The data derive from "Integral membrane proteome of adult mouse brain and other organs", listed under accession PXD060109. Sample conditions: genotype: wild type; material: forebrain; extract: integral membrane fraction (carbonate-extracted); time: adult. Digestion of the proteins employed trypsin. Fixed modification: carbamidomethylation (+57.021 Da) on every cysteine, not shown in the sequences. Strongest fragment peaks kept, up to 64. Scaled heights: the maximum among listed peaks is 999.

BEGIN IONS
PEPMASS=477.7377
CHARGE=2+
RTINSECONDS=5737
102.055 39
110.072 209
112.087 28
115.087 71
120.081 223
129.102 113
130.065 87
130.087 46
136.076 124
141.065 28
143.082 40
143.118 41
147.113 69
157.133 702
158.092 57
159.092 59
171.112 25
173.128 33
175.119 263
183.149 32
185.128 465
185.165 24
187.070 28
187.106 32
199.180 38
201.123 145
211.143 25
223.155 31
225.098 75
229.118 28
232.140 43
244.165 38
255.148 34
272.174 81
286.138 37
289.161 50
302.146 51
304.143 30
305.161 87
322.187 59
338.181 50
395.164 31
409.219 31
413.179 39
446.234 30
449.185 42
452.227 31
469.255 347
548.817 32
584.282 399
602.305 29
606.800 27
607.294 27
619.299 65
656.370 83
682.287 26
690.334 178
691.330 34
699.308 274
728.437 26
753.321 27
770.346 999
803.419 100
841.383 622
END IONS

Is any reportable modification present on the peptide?
Yes (deamidation on N4).

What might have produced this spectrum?
- LAAN(+0.98)DFFR: very high, 99%

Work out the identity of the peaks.
175.119 → y1
322.187 → y2
469.255 → y3
584.282 → y4
699.308 → y5
770.346 → y6
841.383 → y7
185.128 → b2
158.092 → y1-17
305.161 → y2-17
452.227 → y3-17
682.287 → y5-17
753.321 → y6-17
157.133 → a2
115.087 → int. AA-28
143.082 → int. AA
187.070 → int. AN(+0.98)
112.087 → imm R-17
120.081 → imm F

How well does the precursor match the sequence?
Error +0.2 ppm vs. calculated m/z 477.7376.

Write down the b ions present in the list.
b2.

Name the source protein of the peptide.
Mitochondrial glutamate carrier 1 (Slc25a22, Q9D6M3), residues 84 to 91.